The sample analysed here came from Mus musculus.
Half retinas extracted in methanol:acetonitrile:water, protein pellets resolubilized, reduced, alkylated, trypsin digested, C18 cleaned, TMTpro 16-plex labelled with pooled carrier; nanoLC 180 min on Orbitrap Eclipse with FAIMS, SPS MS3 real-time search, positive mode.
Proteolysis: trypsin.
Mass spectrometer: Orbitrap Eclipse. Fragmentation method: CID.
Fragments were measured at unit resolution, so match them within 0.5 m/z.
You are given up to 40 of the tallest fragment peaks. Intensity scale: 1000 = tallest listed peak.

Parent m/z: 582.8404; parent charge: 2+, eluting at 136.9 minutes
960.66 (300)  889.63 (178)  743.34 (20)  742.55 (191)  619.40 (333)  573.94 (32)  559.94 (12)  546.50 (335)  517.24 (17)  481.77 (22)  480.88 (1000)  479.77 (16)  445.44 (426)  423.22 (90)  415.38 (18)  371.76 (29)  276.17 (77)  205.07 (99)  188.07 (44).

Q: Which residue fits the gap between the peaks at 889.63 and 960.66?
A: A residue mass of 71.04, that of alanine (A), matches the observed gap of 71.03.

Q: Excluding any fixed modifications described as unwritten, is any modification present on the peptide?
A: Yes, namely a TMTpro tag on the N-terminus.

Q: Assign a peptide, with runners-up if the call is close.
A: [TMTpro]-AGIPVFAW
Match probability: 0.99

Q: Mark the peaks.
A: y1 = 205.07, y2 = 276.17, y3 = 423.22, y5 = 619.40, b3 = 546.50, b5 = 742.55, b6 = 889.63, b7 = 960.66, y1-NH3 = 188.07, b2-H2O = 415.38, precursor-H2O 2+ = 573.94

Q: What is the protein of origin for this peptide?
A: Adenosylhomocysteinase (Ahcy, P50247), residues 95 to 102 (not unique: other genes encoding it, 2).

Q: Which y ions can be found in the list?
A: y1, y2, y3 and y5.

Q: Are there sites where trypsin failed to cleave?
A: It has none.

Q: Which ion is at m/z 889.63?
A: For m/z 889.63, the assignment is b6: the first 6 residues (AGIPVF), charge 1+.